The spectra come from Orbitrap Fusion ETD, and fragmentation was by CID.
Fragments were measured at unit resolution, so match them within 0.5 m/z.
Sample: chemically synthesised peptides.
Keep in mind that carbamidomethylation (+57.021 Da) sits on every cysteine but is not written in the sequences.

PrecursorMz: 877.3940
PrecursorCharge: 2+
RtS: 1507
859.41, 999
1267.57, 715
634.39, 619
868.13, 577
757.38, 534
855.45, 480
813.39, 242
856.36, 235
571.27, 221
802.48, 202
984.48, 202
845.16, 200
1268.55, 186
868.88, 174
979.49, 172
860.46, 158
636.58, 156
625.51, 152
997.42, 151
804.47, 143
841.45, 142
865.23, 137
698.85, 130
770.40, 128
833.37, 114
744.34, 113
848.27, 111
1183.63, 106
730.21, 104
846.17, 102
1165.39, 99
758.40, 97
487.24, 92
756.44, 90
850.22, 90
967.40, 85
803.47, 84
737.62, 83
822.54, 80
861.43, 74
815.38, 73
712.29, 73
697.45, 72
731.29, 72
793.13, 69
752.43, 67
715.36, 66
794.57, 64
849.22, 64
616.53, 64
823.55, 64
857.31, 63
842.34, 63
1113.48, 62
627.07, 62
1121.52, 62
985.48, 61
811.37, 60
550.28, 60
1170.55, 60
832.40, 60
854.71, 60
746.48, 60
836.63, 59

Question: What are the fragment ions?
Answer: 571.27 [y5], 757.38 [y7 +SV], 984.48 [y9 +QV], 1113.48 [y10 +E], 1170.55 [y11 +G], 1267.57 [y12 +P], 634.39 [y12++], 698.85 [y13++ +E], 756.44 [y14++ +D], 487.24 [b4], 770.40 [b7 +PGE], 997.42 [b9 +QV], 1183.63 [b11 +SV], 752.43 [b7-H2O], 979.49 [b9-H2O], 868.13 [parent-H2O++], 758.40 [y7 isotope], 985.48 [y9 isotope], 1268.55 [y12 isotope]

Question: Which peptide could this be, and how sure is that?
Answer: ELDEPGEQVSVHTGEQ (99%)